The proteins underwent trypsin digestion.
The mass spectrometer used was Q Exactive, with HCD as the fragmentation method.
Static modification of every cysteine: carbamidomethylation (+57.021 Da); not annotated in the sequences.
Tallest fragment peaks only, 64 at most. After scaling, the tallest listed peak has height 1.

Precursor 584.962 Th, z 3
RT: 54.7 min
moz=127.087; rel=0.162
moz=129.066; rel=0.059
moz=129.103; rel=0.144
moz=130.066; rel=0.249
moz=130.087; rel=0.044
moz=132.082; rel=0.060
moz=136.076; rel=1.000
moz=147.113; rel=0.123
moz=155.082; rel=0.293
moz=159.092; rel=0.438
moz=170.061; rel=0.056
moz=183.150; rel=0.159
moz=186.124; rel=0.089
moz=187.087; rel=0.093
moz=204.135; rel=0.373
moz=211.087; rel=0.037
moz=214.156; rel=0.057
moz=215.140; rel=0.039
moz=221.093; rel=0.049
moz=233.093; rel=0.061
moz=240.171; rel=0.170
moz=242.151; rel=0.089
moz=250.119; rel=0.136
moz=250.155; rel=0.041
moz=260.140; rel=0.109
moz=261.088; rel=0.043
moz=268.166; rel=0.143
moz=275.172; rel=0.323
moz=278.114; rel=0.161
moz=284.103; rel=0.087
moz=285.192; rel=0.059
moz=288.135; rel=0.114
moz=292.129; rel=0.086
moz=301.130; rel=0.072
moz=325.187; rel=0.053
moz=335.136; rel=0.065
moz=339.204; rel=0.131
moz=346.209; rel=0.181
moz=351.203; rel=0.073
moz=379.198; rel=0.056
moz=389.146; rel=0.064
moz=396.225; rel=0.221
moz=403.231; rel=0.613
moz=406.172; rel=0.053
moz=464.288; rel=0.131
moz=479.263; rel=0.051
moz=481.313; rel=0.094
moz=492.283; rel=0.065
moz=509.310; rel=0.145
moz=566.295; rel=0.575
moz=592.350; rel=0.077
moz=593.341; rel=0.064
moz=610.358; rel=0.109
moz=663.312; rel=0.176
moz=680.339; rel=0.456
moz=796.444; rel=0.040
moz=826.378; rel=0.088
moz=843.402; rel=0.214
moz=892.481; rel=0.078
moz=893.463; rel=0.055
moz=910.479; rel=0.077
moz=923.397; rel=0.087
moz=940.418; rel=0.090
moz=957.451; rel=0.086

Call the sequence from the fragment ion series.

Precursor m/z 584.962, charge 3+, neutral mass 1751.864 Da.

y series, C-terminal residue first, counted from water plus a proton (19.018):
y1 147.113: +128.095 = K
y2 204.135: +57.022 = G
y3 275.172: +71.037 = A
y4 346.209: +71.037 = A
y5 403.231: +57.022 = G
y6 566.295: +163.064 = Y
y7 680.339: +114.044 = N
y8 843.402: +163.063 = Y
y9 957.451: +114.049 = N
Step from the last y ion to MH+: 795.42 = a gap (residues unknown)

b series, read from the N-terminus, beginning at a proton (1.007):
b2 155.082: +154.075 = a gap consistent with G + P
b3 268.166: +113.084 = L/I
b4 396.225: +128.059 = Q
b5 509.310: +113.085 = L/I
b6 610.358: +101.048 = T
b7 796.444: +186.086 = W
b8 910.479: +114.035 = N

From these steps alone: {154.075}LQLTWNYNYGAAGK. Leu and Ile weigh the same, so both are written L.

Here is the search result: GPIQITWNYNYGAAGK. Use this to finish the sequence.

GP weighs 154.074, for the gap of 154.075.
Its calculated mass is 1751.863 Da, and the precursor gives 1751.864.

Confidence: 99%
Fragment matches: 127.087 is a2; 129.066 is GA internal; 129.103 is y1-H2O; 130.087 is y1-NH3; 136.076 is Imm-Y; 147.113 is y1; 155.082 is b2; 159.092 is Imm-W; 186.124 is y2-H2O; 204.135 is y2; 214.156 is IQ-CO internal; 215.140 is IT internal; 221.093 is YG internal; 240.171 is a3; 242.151 is IQ internal; 250.119 is NY-CO internal; 250.155 is b3-H2O; 260.140 is TW-CO internal; 268.166 is b3; 275.172 is y3; 278.114 is NY internal; 288.135 is TW internal; 292.129 is YGA internal; 301.130 is WN internal; 335.136 is NYG internal; 339.204 is PIQ internal; 346.209 is y4; 379.198 is b4-NH3; 396.225 is b4; 403.231 is y5; 406.172 is NYGA internal; 481.313 is a5; 492.283 is b5-NH3; 509.310 is b5; 566.295 is y6; 592.350 is b6-H2O; 610.358 is b6; 663.312 is y7-NH3; 680.339 is y7; 796.444 is b7; 826.378 is y8-NH3; 843.402 is y8; 910.479 is b8; 940.418 is y9-NH3; 957.451 is y9